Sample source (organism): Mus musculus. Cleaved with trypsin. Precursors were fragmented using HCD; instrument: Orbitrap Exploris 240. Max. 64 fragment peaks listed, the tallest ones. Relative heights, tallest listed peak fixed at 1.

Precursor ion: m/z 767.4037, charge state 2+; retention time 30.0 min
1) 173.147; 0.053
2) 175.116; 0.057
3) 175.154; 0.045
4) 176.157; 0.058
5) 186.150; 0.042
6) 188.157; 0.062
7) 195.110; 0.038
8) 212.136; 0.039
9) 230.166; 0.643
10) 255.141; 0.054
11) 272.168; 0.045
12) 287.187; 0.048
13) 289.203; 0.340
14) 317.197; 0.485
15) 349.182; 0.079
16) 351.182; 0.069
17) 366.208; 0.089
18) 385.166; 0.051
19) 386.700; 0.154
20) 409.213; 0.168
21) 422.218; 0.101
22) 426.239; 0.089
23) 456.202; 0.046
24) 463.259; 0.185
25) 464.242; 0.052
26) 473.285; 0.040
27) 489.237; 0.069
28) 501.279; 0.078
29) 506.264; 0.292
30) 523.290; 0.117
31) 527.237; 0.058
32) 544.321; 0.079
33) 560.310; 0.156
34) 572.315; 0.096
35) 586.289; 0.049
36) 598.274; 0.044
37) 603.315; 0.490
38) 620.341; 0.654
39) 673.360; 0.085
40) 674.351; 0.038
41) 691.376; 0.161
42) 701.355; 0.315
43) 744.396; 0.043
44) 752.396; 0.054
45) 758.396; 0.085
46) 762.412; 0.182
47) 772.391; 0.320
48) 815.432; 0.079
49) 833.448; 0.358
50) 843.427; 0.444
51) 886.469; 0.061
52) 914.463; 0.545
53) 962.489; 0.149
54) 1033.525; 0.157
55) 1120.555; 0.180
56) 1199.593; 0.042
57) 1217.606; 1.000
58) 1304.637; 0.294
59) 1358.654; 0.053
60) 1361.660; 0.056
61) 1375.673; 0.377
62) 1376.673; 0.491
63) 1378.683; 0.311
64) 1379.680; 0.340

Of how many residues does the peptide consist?
14 residues.

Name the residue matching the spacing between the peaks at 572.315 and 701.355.
That is a gap of 129.040, so it matches glutamate (E) (residue mass 129.043).

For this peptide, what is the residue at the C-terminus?
R, that is, arginine.

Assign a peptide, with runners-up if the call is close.
[+229.1629]-SPSAEAAAPPPGPR
Confidence: 99%
Next best: none

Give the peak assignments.
175.116 [y1+]; 195.110 [int(PP)]; 230.166 [cleaved tag]; 255.141 [y2-NH3+]; 272.168 [y2+]; 289.203 [a1+]; 317.197 [b1+]; 349.182 [int(PPPG)]; 385.166 [int(PSAE)]; 409.213 [y4-NH3+]; 426.239 [y4+]; 456.202 [int(PSAEA)]; 473.285 [a3+]; 501.279 [b3+]; 506.264 [y5-NH3+]; 523.290 [y5+]; 527.237 [int(PSAEAA)]; 544.321 [a4+]; 572.315 [b4+]; 603.315 [y6-NH3+]; 620.341 [y6+]; 673.360 [a5+]; 674.351 [y7-NH3+]; 691.376 [y7+]; 701.355 [b5+]; 744.396 [a6+]; 758.396 [prec-H2O++]; 762.412 [y8+]; 772.391 [b6+]; 815.432 [a7+]; 833.448 [y9+]; 843.427 [b7+]; 886.469 [a8+]; 914.463 [b8+]; 962.489 [y10+]; 1033.525 [y11+]; 1120.555 [y12+]; 1199.593 [y13-H2O+]; 1217.606 [y13+]

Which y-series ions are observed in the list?
y1, y2, y4, y5, y6, y7, y8, y9, y10, y11, y12 and y13.

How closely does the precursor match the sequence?
-14.4 ppm, based on a calculated m/z of 767.4148.

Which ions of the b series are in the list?
b1, b3, b4, b5, b6, b7 and b8.